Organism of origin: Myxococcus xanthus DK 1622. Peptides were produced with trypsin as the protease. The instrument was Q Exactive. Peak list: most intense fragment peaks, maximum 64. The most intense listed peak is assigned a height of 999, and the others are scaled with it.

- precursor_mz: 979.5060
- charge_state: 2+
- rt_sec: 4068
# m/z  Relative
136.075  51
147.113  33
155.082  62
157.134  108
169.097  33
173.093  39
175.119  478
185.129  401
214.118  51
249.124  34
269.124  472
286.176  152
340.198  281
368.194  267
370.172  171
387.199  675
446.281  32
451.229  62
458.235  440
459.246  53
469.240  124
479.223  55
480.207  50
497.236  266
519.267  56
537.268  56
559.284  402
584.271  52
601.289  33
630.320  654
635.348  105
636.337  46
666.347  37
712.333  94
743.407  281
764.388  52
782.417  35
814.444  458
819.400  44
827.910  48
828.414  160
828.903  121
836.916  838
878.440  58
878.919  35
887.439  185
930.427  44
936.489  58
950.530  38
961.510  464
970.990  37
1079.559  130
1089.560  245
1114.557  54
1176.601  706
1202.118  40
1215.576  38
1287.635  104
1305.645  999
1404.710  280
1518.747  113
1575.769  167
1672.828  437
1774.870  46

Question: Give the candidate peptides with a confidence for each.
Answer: LATPGNVESQFALATAPDR, near certain

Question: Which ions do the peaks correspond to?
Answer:
PG internal	155.082
a2	157.134
AP internal	169.097
AT internal	173.093
y1	175.119
b2	185.129
NV internal	214.118
PGN internal	269.124
b3	286.176
PGNV internal	368.194
y3-17	370.172
y3	387.199
y4	458.235
PGNVE internal	497.236
b6-17	537.268
y5	559.284
PGNVES internal	584.271
y6	630.320
b7-18	635.348
b7-17	636.337
y7	743.407
b8-18	764.388
y8	814.444
y16-18(2+)	827.910
y16(2+)	836.916
y17-18(2+)	878.440
y17(2+)	887.439
y9	961.510
p-17(2+)	970.990
y10	1089.560
y11	1176.601
y12-18	1287.635
y12	1305.645
y13	1404.710
y14	1518.747
y15	1575.769
y16	1672.828